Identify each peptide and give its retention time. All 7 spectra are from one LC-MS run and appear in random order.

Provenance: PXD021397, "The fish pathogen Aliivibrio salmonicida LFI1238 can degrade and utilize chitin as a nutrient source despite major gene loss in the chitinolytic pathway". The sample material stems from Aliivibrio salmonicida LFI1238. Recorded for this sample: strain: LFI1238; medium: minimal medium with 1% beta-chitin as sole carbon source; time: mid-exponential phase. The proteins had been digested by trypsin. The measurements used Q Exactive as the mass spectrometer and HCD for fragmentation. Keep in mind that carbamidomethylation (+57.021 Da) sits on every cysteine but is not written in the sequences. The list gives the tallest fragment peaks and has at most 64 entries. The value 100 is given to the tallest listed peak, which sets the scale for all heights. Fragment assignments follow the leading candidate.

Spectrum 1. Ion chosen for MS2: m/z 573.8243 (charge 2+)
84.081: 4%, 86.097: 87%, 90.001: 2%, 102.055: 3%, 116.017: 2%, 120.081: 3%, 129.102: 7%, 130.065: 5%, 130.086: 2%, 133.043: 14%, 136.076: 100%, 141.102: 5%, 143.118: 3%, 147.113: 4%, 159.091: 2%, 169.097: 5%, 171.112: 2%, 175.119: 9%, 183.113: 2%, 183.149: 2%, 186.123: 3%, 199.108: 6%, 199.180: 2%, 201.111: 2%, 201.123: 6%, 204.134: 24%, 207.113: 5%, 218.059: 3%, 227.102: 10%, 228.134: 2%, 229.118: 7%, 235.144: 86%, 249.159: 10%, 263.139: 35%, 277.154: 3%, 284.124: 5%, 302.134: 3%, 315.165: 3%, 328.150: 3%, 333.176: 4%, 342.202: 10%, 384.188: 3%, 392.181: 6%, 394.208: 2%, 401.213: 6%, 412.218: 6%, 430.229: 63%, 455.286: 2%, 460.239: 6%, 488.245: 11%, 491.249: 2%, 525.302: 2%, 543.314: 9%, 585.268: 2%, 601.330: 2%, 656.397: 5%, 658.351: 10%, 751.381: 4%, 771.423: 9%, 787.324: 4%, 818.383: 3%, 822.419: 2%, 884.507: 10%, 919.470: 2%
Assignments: y1 +K = 147.113 | y2 +G = 204.134 | y3 +E = 333.176 | y4 +P = 430.229 | y5 +L = 543.314 | y6 +I = 656.397 | y7 +D = 771.423 | y8 +L = 884.507 | b2 +VY = 263.139 | b4 +LD = 491.249 | y1-H2O = 129.102 | y1-NH3 = 130.086 | y2-H2O = 186.123 | y3-H2O = 315.165 | y4-H2O = 412.218 | y5-H2O = 525.302 | a2 = 235.144 | internal PE-CO = 199.108 | internal LD-CO = 201.123 | internal PE = 227.102 | internal LD = 229.118 | internal YL-CO = 249.159 | internal YL = 277.154 | internal PEG = 284.124 | internal LDI = 342.202 | internal YLD = 392.181 | internal LDIL = 455.286 | immonium K-NH3 = 84.081 | immonium L/I = 86.097 | immonium E = 102.055 | immonium Y = 136.076
Interpretation: VYLDILPEGK
Estimated confidence: very strong, 99%
Probably mixed in: GGIPAMSWSLK, 2+, precursor 573.80. Ions: b3 = 228.134 | y6 = 751.381 | y7 = 822.419 | y8 = 919.470
RT: 39.4 min

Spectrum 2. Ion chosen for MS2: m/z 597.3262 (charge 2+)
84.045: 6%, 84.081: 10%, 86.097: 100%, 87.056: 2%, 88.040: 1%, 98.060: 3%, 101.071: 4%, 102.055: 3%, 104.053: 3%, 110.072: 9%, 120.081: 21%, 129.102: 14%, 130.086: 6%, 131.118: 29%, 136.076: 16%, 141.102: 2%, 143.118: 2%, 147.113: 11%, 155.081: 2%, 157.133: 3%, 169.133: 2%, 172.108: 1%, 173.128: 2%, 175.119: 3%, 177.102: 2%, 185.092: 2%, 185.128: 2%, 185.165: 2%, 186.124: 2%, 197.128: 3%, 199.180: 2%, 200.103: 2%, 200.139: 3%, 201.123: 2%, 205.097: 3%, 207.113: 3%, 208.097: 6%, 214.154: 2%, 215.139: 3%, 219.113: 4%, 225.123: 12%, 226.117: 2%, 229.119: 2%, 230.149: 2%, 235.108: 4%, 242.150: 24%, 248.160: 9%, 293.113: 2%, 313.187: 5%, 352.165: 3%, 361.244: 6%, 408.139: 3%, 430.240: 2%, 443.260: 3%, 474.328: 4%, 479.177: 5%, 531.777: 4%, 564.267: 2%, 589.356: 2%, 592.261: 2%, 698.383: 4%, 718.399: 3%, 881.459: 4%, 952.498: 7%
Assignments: y1 +K = 147.113 | y2 +T = 248.160 | y3 +L = 361.244 | y4 +I = 474.328 | y5 +D = 589.356 | y6 +E = 718.399 | y7 +Y = 881.459 | y8 +A = 952.498 | b2 +LQ = 242.150 | b3 +A = 313.187 | y1-H2O = 129.102 | y1-NH3 = 130.086 | y2-H2O = 230.149 | y9-H2O++ = 531.777 | b2-NH3 = 225.123 | a2 = 214.154 | internal QA-CO = 172.108 | internal LT-H2O = 197.128 | internal QA = 200.103 | internal DI-CO = 201.123 | internal AY-CO = 207.113 | internal LT = 215.139 | internal DI = 229.119 | internal AY = 235.108 | internal YE = 293.113 | internal YED = 408.139 | internal AYED = 479.177 | immonium E-H2O = 84.045 | immonium K-NH3 = 84.081 | immonium L/I = 86.097 | immonium D = 88.040 | immonium Q = 101.071 | immonium E = 102.055 | immonium Y = 136.076
Interpretation: LQAYEDILTK
Estimated confidence: very strong, 99%
RT: 30.8 min

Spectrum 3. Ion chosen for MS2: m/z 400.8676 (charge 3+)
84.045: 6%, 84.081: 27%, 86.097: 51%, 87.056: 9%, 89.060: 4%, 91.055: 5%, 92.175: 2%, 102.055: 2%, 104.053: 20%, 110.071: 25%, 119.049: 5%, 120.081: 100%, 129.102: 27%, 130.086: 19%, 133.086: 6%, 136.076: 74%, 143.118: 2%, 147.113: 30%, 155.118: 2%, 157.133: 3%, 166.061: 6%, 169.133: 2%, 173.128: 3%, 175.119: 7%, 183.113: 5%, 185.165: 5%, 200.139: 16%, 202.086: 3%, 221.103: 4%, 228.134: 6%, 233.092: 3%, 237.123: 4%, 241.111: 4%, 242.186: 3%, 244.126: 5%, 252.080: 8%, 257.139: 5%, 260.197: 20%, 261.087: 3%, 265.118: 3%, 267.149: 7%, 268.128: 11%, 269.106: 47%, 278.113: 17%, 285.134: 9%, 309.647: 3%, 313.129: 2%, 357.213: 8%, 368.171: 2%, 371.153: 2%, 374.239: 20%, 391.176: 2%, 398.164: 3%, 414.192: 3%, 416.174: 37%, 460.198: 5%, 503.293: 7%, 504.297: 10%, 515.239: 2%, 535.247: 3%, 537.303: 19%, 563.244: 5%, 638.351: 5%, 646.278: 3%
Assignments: y1 +K = 147.113 | y2 +L = 260.197 | y3 +N = 374.239 | y4 +Y = 537.303 | y5 +T = 638.351 | b2 +MH = 269.106 | b3 +F = 416.174 | b4 +F = 563.244 | y1-H2O = 129.102 | y1-NH3 = 130.086 | y2-H2O = 242.186 | y3-NH3 = 357.213 | b3-H2O = 398.164 | b5-H2O = 646.278 | a2 = 241.111 | a4 = 535.247 | internal NL-CO = 200.139 | internal NL = 228.134 | internal TY-CO = 237.123 | internal HF-CO = 257.139 | internal TY = 265.118 | internal YN = 278.113 | internal HF = 285.134 | immonium K-NH3 = 84.081 | immonium L/I = 86.097 | immonium N = 87.056 | immonium M = 104.053 | immonium H = 110.071 | immonium F = 120.081 | immonium Y = 136.076
Interpretation: MHFFTYNLK
Estimated confidence: very strong, 99%
RT: 30.7 min

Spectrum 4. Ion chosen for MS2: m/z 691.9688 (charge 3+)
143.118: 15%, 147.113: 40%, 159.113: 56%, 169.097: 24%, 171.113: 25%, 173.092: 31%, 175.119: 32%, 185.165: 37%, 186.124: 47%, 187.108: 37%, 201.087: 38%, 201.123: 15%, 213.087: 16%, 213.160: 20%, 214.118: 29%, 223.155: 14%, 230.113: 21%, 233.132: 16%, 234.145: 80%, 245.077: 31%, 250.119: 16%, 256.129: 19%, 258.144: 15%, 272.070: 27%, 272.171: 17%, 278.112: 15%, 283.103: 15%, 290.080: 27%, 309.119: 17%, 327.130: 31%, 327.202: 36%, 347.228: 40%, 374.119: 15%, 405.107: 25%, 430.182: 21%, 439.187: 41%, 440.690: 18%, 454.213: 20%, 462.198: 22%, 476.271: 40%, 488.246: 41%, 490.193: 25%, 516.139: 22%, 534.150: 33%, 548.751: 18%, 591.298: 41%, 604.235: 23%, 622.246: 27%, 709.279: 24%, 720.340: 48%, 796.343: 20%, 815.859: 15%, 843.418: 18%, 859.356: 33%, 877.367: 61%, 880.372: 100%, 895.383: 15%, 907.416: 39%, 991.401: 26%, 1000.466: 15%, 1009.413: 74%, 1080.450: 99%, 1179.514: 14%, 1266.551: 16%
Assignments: y1 +K = 147.113 | y2 +S = 234.145 | y3 +L = 347.228 | y4 +E = 476.271 | y5 +D = 591.298 | y6 +E = 720.340 | y7 +C = 880.372 | y7++ = 440.690 | y8 +E = 1009.413 | y9 +A = 1080.450 | y10 +V = 1179.514 | y11 +S = 1266.551 | b2 +QT = 230.113 | b5 +NYD = 622.246 | b6 +S = 709.279 | b8 +VS = 895.383 | y8-H2O = 991.401 | b2-NH3 = 213.087 | b3-NH3 = 327.130 | b4-NH3 = 490.193 | b5-H2O = 604.235 | b8-H2O = 877.367 | internal VA-CO = 143.118 | internal SV-CO = 159.113 | internal SV-H2O = 169.097 | internal VA = 171.113 | internal AE-CO = 173.092 | internal SV = 187.108 | internal AE = 201.087 | internal LS = 201.123 | internal ED = 245.077 | internal NY-CO = 250.119 | internal SVA = 258.144 | internal EC-H2O = 272.070 | internal NY = 278.112 | internal EC = 290.080 | internal EDE = 374.119 | internal CED = 405.107 | internal ECED = 534.150
Interpretation: QTNYDSVSVAECEDELSK
Estimated confidence: very strong, 99%
RT: 28.3 min

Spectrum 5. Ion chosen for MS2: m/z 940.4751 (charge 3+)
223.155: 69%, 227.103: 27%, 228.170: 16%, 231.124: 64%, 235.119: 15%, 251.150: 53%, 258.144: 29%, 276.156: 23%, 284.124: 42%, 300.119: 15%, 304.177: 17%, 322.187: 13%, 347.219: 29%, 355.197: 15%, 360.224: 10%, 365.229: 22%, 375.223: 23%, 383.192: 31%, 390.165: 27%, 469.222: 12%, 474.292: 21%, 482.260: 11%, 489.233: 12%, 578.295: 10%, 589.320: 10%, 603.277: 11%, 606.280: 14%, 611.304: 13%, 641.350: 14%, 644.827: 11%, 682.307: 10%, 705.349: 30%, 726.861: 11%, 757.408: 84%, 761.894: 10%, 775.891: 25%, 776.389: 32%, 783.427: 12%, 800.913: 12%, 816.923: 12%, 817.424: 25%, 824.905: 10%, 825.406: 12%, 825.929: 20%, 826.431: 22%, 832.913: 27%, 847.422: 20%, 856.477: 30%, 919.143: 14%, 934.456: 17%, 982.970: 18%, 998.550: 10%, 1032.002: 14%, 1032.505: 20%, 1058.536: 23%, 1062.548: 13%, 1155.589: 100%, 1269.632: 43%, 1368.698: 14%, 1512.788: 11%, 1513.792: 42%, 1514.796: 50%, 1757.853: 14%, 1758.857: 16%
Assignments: y2 +EK = 276.156 | y3 +V = 375.223 | y4 +V = 474.292 | y5 +D = 589.320 | y7 +PA = 757.408 | y8 +V = 856.477 | y10 +SD = 1058.536 | y11 +P = 1155.589 | y11++ = 578.295 | y12 +N = 1269.632 | y13 +V = 1368.698 | y16 +PEY = 1757.853 | b2 +HI = 251.150 | b3 +A = 322.187 | b4 +M[Oxidation] = 469.222 | b5 +H = 606.280 | b6 +V = 705.349 | b7 +A = 776.389 | b8 +A = 847.422 | b9 +S = 934.456 | b10 +K = 1062.548 | b12++ +PE = 644.827 | b14++ +YV = 775.891 | b15++ +N = 832.913 | b19++ = 1032.002 | y2-H2O = 258.144 | b3-H2O = 304.177 | b6-CH4SO = 641.350 | b8-CH4SO = 783.427 | b10-CH4SO = 998.550 | a2 = 223.155 | parent-CH4SO+++ = 919.143 | internal PE = 227.103 | internal PAD = 284.124 | internal PSD = 300.119 | internal KPE = 355.197 | internal DVPA = 383.192 | internal PEY = 390.165 | internal PADVV = 482.260 | internal PEYV = 489.233 | internal PEYVN = 603.277 | internal PADVVE = 611.304 | b19++ 13C = 1032.505 | y16 13C = 1758.857
Interpretation: HIAM[Oxidation]HVAASKPEYVNPSDVPADVVEK
Estimated confidence: very strong, 99%
RT: 22.0 min

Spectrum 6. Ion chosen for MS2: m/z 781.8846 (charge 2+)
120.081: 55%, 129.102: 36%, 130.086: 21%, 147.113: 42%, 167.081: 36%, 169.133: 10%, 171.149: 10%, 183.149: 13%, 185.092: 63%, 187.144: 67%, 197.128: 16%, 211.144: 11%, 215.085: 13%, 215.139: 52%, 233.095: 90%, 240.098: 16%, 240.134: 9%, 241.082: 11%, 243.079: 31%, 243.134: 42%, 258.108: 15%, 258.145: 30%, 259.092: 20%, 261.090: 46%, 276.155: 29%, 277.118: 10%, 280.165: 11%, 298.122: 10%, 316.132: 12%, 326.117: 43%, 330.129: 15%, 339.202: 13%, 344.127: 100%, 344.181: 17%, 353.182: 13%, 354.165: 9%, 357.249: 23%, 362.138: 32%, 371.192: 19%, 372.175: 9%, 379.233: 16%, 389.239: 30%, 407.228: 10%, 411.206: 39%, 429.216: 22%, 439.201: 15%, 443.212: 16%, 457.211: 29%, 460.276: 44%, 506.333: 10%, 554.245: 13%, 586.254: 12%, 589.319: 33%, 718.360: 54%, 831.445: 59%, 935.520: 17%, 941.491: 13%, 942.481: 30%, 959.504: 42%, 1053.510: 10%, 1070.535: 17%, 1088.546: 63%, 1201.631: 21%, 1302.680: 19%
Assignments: y1 +K = 147.113 | y2 +E = 276.155 | y3 +L = 389.239 | y4 +A = 460.276 | y5 +E = 589.319 | y6 +E = 718.360 | y7 +L = 831.445 | y8 +Q = 959.504 | y9 +E = 1088.546 | y10 +L = 1201.631 | y11 +T = 1302.680 | b2 +EM = 261.090 | b3 +T = 362.138 | y1-H2O = 129.102 | y1-NH3 = 130.086 | y2-H2O = 258.145 | y8-H2O = 941.491 | y8-NH3 = 942.481 | y9-H2O = 1070.535 | b2-H2O = 243.079 | b3-H2O = 344.127 | b4-H2O = 457.211 | b5-H2O = 586.254 | a2 = 233.095 | internal TL-CO = 187.144 | internal TL-H2O = 197.128 | internal TL = 215.139 | internal EQ-H2O = 240.098 | internal EE-H2O = 241.082 | internal LE = 243.134 | internal EQ = 258.108 | internal EE = 259.092 | internal EEA = 330.129 | internal TLE = 344.181 | internal LEQ-H2O = 353.182 | internal LEE-H2O = 354.165 | internal LEQ = 371.192 | internal LEE = 372.175 | internal LEEA = 443.212
Interpretation: EMTLEQLEEALEK
Estimated confidence: very strong, 99%
RT: 53.2 min

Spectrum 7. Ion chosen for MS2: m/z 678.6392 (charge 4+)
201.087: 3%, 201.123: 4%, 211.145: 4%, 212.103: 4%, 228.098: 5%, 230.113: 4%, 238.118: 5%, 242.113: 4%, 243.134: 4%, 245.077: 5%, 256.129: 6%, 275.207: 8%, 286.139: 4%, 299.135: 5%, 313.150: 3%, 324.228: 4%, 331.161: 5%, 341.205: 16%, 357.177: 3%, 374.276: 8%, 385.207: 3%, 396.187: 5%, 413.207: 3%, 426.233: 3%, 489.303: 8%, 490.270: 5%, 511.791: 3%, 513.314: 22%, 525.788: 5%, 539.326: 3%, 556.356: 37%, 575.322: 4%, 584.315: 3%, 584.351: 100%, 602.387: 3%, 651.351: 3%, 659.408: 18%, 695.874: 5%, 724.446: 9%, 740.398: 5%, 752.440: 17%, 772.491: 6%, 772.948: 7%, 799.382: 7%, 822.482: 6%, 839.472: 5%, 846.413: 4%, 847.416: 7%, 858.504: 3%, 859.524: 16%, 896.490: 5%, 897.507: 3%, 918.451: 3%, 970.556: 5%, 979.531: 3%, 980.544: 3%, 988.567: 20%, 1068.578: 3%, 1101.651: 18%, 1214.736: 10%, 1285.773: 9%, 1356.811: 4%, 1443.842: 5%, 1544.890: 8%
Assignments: y2 +KK = 275.207 | y3 +V = 374.276 | y4 +D = 489.303 | y5 +I = 602.387 | y6 +G = 659.408 | y7 +L = 772.491 | y8 +S = 859.524 | y9 +E = 988.567 | y10 +L = 1101.651 | y11 +L = 1214.736 | y12 +A = 1285.773 | y13 +A = 1356.811 | y14 +S = 1443.842 | y15 +T = 1544.890 | y15++ = 772.948 | y16++ +V = 822.482 | y20++ = 980.544 | b5 = 513.314 | b6 +A = 584.351 | b7++ +P = 341.205 | b8 +A = 752.440 | b9 +S = 839.472 | b10 +G = 896.490 | b12 +TA = 1068.578 | y9-H2O = 970.556 | b11-H2O = 979.531 | b11-H2O++ = 490.270 | b12-H2O++ = 525.788 | b13-H2O++ = 575.322 | b17-H2O++ = 740.398 | a6 = 556.356 | a8 = 724.446 | internal SL = 201.123 | internal GTA-H2O = 212.103 | internal GTA = 230.113 | internal PAS-H2O = 238.118 | internal LE = 243.134 | internal PAS = 256.129 | internal GID = 286.139 | internal PASG = 313.150 | internal TSAA = 331.161 | internal GIDV = 385.207
Interpretation: RVSLGAPASGTAVTSAALLESLGIDVKK
Estimated confidence: very strong, 99%
RT: 45.6 min